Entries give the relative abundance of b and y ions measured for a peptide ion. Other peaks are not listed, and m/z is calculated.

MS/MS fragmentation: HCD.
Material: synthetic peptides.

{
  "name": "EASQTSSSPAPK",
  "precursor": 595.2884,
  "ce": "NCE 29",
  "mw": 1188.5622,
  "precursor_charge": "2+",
  "productMz": [147.113,201.087,244.166,288.119,315.203,412.255,495.249,499.287,517.225,586.320,673.352,774.399,902.458,989.490],
  "RelativeIntensity": [9,16,43,4,3,27,10,14,4,32,72,100,13,30],
  "label": ["y1","b2","y2","b3","y3","y4","y10²⁺","y5","b5","y6","y7","y8","y9","y10"]
}

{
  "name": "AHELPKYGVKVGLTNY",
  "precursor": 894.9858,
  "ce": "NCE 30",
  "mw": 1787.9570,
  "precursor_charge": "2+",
  "productMz": [182.081,209.103,296.124,338.146,397.172,451.230,510.256,548.283,562.317,567.277,611.851,621.348,640.362,666.346,669.874,676.378,696.904,726.417,747.427,790.938,794.441,804.449,839.441,859.467,893.509,896.462,950.531,995.531,1113.594,1123.626,1222.694,1241.689,1279.716,1338.742,1392.800,1451.826,1493.848,1580.868],
  "RelativeIntensity": [1,50,5,100,5,45,1,1,2,1,3,1,2,4,3,2,6,2,6,5,8,9,4,7,1,2,8,6,7,4,5,3,1,44,3,8,1,5],
  "label": ["y1","b2","y2","b3","y3","b4","y4","b5","b10²⁺","y5","b11²⁺","y11²⁺","b12²⁺","y6","y12²⁺","b6","b13²⁺","y13²⁺","b14²⁺","y14²⁺","y7","b15²⁺","b7","y15²⁺","y8","b8","y9","b9","y10","b10","b11","y11","b12","y12","b13","y13","b14","y14"]
}

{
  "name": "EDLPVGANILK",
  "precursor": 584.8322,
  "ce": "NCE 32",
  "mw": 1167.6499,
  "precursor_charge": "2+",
  "productMz": [147.113,245.077,260.197,358.161,373.281,406.255,462.797,487.324,558.361,615.382,714.451,811.504,924.588,1039.615],
  "RelativeIntensity": [8,66,7,6,2,72,6,5,5,58,26,100,5,1],
  "label": ["y1","b2","y2","b3","y3","y8²⁺","y9²⁺","y4","y5","y6","y7","y8","y9","y10"]
}

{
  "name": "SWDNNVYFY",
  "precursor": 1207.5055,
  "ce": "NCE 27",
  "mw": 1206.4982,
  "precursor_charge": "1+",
  "productMz": [274.119,329.150,389.146,492.213,503.188,617.231,716.300,879.363,1026.432],
  "RelativeIntensity": [20,9,14,4,9,60,100,23,14],
  "label": ["b2","y2","b3","y3","b4","b5","b6","b7","b8"]
}

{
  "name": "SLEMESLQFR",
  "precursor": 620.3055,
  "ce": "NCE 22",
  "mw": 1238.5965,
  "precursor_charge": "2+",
  "productMz": [175.119,201.123,322.187,330.166,390.206,450.246,455.726,461.206,520.247,563.330,576.790,590.249,650.362,677.281,779.405,790.365,910.445,918.424,1039.488,1065.492],
  "RelativeIntensity": [11,80,32,66,3,39,4,17,41,23,7,18,71,6,77,6,100,5,98,4],
  "label": ["y1","b2","y2","b3","y6²⁺","y3","y7²⁺","b4","y8²⁺","y4","y9²⁺","b5","y5","b6","y6","b7","y7","b8","y8","b9"]
}

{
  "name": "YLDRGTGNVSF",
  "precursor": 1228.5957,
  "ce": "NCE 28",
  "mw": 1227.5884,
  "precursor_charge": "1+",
  "productMz": [548.283,605.304,837.421,877.416,976.485,1063.517],
  "RelativeIntensity": [31,5,100,7,10,10],
  "label": ["b4","b5","y8","b8","b9","b10"]
}

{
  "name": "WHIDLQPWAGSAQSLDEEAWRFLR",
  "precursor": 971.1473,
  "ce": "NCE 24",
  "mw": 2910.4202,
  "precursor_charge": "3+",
  "productMz": [175.119,324.146,437.230,552.257,553.791,665.341,775.392,793.399,882.937,1060.021,1124.051,1147.568,1238.106,1239.085,1294.648],
  "RelativeIntensity": [5,100,41,16,9,22,4,61,9,85,12,7,33,59,63],
  "label": ["y1","b2","b3","b4","y8²⁺","b5","y12²⁺","b6","y15²⁺","y18²⁺","y19²⁺","b9","y21²⁺","b21²⁺","y22²⁺"]
}

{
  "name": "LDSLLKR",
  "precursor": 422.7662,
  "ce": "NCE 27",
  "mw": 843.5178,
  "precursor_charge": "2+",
  "productMz": [175.119,229.118,265.195,303.214,308.711,316.150,366.224,416.298,429.234,529.382,542.318,616.414,670.413,731.441],
  "RelativeIntensity": [17,39,3,15,90,15,52,41,4,19,1,100,1,77],
  "label": ["y1","b2","y4²⁺","y2","y5²⁺","b3","y6²⁺","y3","b4","y4","b5","y5","b6","y6"]
}

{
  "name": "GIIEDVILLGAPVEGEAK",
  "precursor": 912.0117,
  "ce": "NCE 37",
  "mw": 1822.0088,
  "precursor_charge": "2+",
  "productMz": [147.113,171.113,218.150,284.197,347.193,404.214,413.239,528.266,533.257,542.306,627.335,632.325,729.378,740.419,800.415,853.503,857.436,970.520,1083.604,1196.688],
  "RelativeIntensity": [9,15,24,35,6,46,10,18,43,5,31,5,100,17,26,3,72,32,24,12],
  "label": ["y1","b2","y2","b3","y3","y4","b4","b5","y5","y11²⁺","b6","y6","y7","b7","y8","b8","y9","y10","y11","y12"]
}

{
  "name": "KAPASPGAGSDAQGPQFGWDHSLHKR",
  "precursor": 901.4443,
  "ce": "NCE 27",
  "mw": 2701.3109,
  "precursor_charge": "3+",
  "productMz": [175.119,200.139,303.214,368.229,389.228,440.273,455.261,539.781,553.357,568.291,640.389,641.826,680.373,710.844,754.381,777.448,782.892,784.379,882.440,892.475,939.453,939.953,963.442,983.469,1010.490,1011.980,1031.972,1047.499,1075.488,1076.009,1078.554,1124.536,1135.576,1138.549,1168.052,1195.570,1200.559,1203.570,1252.097,1264.607,1282.644,1287.615,1420.682,1507.755,1564.777,1567.750,1763.872,1925.878],
  "RelativeIntensity": [13,9,4,3,29,5,13,3,4,6,6,5,3,4,12,15,16,3,28,11,10,4,3,3,3,15,3,7,2,12,3,100,11,7,29,12,4,10,44,6,6,5,3,3,3,3,3,4],
  "label": ["y1","b2","y2","b4","y6²⁺","y3","b5","y8²⁺","y4","y9²⁺","y5","y10²⁺","b8","b16²⁺","y12²⁺","y6","y13²⁺","b17²⁺","y15²⁺","y7","b11","y16²⁺","b20²⁺","y17²⁺","b12","y18²⁺","b21²⁺","y19²⁺","b22²⁺","y20²⁺","y8","y21²⁺","y9","b13","y22²⁺","b14","b24²⁺","y23²⁺","y24²⁺","b25²⁺","y10","y25²⁺","b16","y12","y13","b17","y15","b20"]
}